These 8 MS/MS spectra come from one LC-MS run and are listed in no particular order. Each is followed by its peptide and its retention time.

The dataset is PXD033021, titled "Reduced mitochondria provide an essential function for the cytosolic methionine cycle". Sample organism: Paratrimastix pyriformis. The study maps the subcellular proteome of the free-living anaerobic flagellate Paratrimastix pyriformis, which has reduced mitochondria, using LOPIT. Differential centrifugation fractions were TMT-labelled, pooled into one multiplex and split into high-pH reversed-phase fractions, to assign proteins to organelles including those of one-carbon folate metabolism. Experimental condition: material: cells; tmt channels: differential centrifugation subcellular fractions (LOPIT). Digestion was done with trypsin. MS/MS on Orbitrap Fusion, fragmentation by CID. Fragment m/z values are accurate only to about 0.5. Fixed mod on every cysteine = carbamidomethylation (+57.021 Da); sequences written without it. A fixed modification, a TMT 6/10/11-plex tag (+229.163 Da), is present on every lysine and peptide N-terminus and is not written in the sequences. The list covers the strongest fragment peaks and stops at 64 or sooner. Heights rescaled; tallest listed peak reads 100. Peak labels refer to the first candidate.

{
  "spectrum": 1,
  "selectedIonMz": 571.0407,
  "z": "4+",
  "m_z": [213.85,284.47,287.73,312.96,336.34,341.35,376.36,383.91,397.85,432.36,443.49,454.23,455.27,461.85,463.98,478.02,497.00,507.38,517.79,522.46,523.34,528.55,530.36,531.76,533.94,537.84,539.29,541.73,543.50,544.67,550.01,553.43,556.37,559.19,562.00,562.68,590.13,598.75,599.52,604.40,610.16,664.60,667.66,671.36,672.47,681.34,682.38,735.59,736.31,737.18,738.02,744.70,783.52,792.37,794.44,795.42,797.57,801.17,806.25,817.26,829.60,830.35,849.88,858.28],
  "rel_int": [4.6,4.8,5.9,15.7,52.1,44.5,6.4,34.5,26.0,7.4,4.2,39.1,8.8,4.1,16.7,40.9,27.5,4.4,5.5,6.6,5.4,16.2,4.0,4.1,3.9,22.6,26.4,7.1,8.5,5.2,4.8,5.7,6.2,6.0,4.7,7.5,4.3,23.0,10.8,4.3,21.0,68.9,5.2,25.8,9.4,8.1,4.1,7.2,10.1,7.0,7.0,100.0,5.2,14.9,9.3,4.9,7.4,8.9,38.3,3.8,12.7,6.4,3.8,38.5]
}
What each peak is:
y1: 376.36
y4: 671.36
y4(2+): 336.34
y8(2+): 598.75
y9(2+): 664.60
y10(2+): 744.70
y11(2+): 801.17
y12(2+): 829.60
y13(2+): 858.28
y14(3+): 610.16
b2: 454.23
b4(2+): 312.96
b5: 681.34
b5(2+): 341.35
b6: 794.44
b6(2+): 397.85
b7(2+): 478.02
b8(2+): 543.50
b12(2+): 806.25
b12(3+): 537.84
y3-H2O: 556.37
a3: 539.29
b2+i: 455.27
y4+i: 672.47
b5+i: 682.38
b6+i: 795.42
ID: SHLGGLCMNCNHPPTK
Conf.: 99%
Retention time: 61.2 min

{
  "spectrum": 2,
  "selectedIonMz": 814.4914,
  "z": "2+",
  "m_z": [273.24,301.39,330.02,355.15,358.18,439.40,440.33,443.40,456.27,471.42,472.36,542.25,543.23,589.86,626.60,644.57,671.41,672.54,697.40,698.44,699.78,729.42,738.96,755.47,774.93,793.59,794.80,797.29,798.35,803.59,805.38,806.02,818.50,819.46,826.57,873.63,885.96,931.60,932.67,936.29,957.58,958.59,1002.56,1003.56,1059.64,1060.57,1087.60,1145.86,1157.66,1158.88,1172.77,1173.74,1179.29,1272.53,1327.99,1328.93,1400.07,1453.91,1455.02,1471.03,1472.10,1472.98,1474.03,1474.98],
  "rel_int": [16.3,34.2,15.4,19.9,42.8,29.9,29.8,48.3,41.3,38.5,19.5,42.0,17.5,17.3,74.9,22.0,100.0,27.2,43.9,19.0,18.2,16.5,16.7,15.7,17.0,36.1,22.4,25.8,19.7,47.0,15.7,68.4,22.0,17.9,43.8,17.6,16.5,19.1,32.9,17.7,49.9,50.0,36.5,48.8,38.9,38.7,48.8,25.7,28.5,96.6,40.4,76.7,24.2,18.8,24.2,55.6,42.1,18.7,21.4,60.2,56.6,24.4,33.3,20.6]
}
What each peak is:
y4: 456.27
y7: 697.40
y9: 957.58
y11: 1157.66
b2: 358.18
b3: 471.42
b4: 542.25
b5: 671.41
b6: 818.50
b7: 931.60
b8: 1002.56
b9: 1059.64
b10: 1172.77
b13: 1453.91
a1: 273.24
a3: 443.40
prec-H2O(2+): 805.38
b4+i: 543.23
b5+i: 672.54
y7+i: 698.44
ID: AGLAEFLAGLPALR
Conf.: 99%
Retention time: 161.8 min

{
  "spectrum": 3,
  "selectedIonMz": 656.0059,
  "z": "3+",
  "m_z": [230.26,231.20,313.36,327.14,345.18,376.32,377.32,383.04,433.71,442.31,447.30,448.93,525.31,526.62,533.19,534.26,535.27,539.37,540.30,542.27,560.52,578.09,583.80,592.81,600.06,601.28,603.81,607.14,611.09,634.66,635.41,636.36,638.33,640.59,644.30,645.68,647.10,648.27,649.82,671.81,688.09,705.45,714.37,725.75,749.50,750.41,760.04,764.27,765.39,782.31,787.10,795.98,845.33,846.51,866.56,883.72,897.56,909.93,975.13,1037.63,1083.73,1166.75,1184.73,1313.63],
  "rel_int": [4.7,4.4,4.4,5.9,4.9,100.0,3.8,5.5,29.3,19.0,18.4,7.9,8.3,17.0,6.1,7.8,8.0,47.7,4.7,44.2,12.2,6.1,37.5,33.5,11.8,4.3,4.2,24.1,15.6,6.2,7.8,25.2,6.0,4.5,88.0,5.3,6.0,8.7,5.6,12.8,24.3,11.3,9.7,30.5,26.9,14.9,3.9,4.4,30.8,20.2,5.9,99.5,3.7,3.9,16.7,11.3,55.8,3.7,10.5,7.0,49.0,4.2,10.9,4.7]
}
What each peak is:
y1: 376.32
y2: 539.37
y3(2+): 327.14
y4: 782.31
y5(2+): 442.31
y6(2+): 535.27
b5: 897.56
b6: 1083.73
b6(2+): 542.27
b7: 1184.73
b7(2+): 592.81
b8: 1313.63
b9(2+): 714.37
b10(2+): 795.98
y3-NH3: 636.36
y4-NH3: 765.39
y7-H2O(2+): 600.06
b7-H2O(2+): 583.80
b8-H2O(2+): 648.27
b9-H2O(2+): 705.45
y1+i: 377.32
y2+i: 540.30
ID: YLEDFWTENYK
Conf.: 99%
Retention time: 134.4 min

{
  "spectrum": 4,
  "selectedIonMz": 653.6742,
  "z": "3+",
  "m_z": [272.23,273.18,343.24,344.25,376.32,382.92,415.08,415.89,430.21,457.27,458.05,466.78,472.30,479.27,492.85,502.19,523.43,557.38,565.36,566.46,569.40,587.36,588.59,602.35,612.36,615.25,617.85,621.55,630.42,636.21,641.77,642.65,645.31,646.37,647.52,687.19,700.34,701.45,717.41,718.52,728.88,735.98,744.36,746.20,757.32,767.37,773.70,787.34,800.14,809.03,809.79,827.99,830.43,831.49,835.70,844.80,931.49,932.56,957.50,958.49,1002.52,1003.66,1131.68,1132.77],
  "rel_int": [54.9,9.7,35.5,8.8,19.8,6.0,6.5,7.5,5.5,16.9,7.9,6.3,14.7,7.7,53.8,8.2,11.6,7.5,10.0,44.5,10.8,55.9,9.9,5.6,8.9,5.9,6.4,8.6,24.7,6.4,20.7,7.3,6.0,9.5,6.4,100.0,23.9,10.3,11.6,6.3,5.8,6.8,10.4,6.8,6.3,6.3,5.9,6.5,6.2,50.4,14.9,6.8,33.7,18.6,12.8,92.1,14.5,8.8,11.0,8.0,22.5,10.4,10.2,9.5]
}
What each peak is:
y2: 272.23
y3: 343.24
y4: 472.30
y5: 587.36
y6: 700.34
y8: 957.50
y8(2+): 479.27
y10(2+): 565.36
b4: 646.37
b5: 717.41
b6: 830.43
b7: 931.49
b8: 1002.52
b8(2+): 502.19
b9: 1131.68
b9(2+): 566.46
b10(2+): 630.42
b11(2+): 687.19
b12(2+): 744.36
b13(2+): 809.03
b14(2+): 844.80
y15-H2O(2+): 827.99
b8-H2O(2+): 492.85
b10-H2O(2+) or y11(2+): 621.55
y6+i: 701.45
b5+i: 718.52
b6+i: 831.49
b7+i: 932.56
y8+i: 958.49
b8+i: 1003.66
ID: GMLDALTAEQLDEAPR
Conf.: 99%
Retention time: 123.5 min

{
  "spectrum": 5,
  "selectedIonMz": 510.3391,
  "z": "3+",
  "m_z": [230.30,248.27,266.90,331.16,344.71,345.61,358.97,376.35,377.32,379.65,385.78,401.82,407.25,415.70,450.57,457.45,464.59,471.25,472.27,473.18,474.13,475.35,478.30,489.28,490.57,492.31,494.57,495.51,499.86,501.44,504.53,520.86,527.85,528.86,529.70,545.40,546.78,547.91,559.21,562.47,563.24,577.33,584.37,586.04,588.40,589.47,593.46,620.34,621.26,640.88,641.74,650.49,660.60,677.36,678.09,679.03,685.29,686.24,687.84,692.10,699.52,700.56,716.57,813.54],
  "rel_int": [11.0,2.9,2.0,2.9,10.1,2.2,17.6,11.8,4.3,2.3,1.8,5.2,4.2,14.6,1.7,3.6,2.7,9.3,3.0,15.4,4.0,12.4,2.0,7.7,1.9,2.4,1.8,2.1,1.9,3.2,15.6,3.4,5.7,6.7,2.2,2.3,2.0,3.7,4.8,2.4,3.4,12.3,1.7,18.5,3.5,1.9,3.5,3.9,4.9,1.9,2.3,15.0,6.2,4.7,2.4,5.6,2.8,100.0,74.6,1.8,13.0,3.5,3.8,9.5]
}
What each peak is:
y1: 376.35
y2: 489.28
y4: 699.52
y5(2+): 528.86
y6(2+): 593.46
b2: 473.18
b3(2+): 415.70
b6(2+): 577.33
y2-H2O: 471.25
b3-NH3: 813.54
prec-H2O(3+): 504.53
y1+i: 377.32
y2-H2O+i: 472.27
b2+i: 474.13
y4+i: 700.56
ID: NEKPILK
Conf.: 85%
Retention time: 66.3 min

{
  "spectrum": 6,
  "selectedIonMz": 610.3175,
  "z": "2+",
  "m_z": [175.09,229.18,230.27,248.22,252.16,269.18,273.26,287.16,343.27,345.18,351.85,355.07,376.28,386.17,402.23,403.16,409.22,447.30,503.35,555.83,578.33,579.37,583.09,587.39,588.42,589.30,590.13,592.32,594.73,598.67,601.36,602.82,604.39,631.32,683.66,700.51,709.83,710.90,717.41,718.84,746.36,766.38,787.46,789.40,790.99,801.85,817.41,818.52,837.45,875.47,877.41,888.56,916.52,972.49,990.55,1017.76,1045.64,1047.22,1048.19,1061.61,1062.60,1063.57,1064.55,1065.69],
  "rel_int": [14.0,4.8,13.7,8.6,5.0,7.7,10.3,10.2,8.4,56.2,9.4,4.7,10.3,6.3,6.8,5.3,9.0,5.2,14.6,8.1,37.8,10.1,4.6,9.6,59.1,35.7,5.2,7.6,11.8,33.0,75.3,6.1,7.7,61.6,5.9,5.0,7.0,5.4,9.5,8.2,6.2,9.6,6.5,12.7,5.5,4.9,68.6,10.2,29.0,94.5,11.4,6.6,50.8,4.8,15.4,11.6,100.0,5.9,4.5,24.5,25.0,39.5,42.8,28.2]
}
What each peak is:
y1: 175.09
y4: 589.30
y5: 717.41
y7: 875.47
b1: 345.18
b2: 402.23
b3: 503.35
b4: 631.32
b5: 817.41
b6: 916.52
b7: 1045.64
y2-NH3: 287.16
y3-NH3: 386.17
a5: 789.40
a6: 888.56
prec-H2O(2+): 601.36
y4+i: 590.13
ID: DGTQWVER
Conf.: 99%
Retention time: 63.4 min

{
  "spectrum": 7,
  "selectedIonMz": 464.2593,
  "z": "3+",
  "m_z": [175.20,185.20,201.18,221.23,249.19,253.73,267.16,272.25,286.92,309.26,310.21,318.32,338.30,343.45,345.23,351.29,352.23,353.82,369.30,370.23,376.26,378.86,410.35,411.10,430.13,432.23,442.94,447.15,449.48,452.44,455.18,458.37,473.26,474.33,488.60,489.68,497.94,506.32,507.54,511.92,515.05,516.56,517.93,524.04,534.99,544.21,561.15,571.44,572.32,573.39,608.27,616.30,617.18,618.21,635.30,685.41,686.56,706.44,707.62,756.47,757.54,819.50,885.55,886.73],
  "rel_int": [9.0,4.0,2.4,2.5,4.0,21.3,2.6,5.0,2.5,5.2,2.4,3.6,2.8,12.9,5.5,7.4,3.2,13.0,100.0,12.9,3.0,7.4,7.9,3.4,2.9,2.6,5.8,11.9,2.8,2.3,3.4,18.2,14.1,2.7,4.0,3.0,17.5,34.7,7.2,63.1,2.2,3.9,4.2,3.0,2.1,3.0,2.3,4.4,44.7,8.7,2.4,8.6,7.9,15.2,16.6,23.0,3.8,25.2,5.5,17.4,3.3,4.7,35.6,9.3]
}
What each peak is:
y1: 175.20
y2: 272.25
y3: 369.30
y4: 506.32
y4(2+): 253.73
y5: 635.30
y5(2+): 318.32
y6: 706.44
y6(2+): 353.82
y7: 819.50
y7(2+): 410.35
b1: 345.23
b2: 473.26
b3: 572.32
b4: 685.41
b4(2+): 343.45
b5: 756.47
b6: 885.55
b7(2+): 511.92
y3-H2O: 351.29
prec-H2O(3+): 458.37
y3+i: 370.23
b2+i: 474.33
b3+i: 573.39
b4+i: 686.56
y6+i: 707.62
b5+i: 757.54
b6+i: 886.73
ID: DQVLAEHPPR
Conf.: 99%
Retention time: 49.8 min

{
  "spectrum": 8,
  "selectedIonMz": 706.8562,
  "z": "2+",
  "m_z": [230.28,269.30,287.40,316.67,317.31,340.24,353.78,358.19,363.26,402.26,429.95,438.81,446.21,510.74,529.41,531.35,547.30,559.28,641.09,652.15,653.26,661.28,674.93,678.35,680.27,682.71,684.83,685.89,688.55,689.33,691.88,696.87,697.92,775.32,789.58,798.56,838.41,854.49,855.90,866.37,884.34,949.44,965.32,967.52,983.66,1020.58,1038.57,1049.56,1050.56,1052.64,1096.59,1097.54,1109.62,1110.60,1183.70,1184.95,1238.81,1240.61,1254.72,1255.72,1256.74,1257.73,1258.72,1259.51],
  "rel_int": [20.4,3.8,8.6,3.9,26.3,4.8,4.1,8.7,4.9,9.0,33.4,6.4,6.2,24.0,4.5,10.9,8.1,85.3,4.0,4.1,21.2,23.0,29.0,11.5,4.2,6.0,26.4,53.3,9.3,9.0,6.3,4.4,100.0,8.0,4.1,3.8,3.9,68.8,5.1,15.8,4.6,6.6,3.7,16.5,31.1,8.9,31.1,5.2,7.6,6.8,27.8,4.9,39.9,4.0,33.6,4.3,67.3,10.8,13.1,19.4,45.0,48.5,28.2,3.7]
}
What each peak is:
y4: 446.21
y5: 547.30
y7: 854.49
y8: 983.66
y9: 1096.59
b1: 317.31
b3: 559.28
b5: 866.37
b6: 967.52
b7: 1038.57
b8: 1109.62
b9: 1238.81
y3-NH3: 358.19
y5-H2O: 529.41
b4-H2O: 688.55
b6-H2O: 949.44
b7-H2O: 1020.58
a2: 402.26
a3: 531.35
a5: 838.41
prec-H2O(2+): 697.92
y9+i: 1097.54
b8+i: 1110.60
ID: SLEFCTAAER
Conf.: 99%
Retention time: 78.8 min